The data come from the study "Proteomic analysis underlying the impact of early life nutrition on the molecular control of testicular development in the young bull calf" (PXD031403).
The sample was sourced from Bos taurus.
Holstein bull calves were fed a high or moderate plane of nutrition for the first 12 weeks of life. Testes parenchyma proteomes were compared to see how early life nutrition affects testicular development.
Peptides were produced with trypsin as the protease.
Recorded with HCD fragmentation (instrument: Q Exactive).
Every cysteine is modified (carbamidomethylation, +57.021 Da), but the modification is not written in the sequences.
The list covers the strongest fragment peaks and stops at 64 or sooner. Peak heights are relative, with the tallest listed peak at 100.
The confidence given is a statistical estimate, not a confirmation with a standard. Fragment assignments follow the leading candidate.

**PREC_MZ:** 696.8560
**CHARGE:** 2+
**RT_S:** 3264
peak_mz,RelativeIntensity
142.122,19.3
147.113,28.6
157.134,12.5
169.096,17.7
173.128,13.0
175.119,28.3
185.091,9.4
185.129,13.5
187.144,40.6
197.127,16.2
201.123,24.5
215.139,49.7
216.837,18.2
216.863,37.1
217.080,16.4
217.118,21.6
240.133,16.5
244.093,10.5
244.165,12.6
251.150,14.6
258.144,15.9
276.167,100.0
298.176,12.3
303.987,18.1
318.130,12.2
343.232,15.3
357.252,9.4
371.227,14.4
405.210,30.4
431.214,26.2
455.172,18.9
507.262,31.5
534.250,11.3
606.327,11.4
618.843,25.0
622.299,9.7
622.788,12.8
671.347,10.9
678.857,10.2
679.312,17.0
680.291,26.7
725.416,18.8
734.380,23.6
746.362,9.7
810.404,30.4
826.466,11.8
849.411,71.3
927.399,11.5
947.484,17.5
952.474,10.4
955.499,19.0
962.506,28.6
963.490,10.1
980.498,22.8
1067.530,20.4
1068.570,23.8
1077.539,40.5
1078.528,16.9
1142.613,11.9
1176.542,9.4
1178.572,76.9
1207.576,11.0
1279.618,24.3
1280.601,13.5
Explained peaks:
y1+ 147.11
y4+ 507.26
y5+ 606.33
y6+ 734.38
y7+ 849.41
y8+ 962.51
y10+ 1178.57
y11+ 1279.62
b2+ 215.14
b4+ 431.21
b2-H2O+ 197.13
b3-H2O+ 298.18
a2+ 187.14
int TTD 318.13
Leading candidate: ITTDIDQVCSIK
Probability correct: 99%
Other possibilities: none close
Modifications: only the fixed ones
Elemental formula: C58H101N15O22S
Monoisotopic mass: 1391.6966 Da
Error: +0.6 ppm
Share of listed intensity explained: 33%
Bond coverage: 8 of 11
From protein: Cation-independent mannose-6-phosphate receptor (IGF2R, P08169)
Taxon: Bos taurus
Precursor neutral mass: 1391.697 Da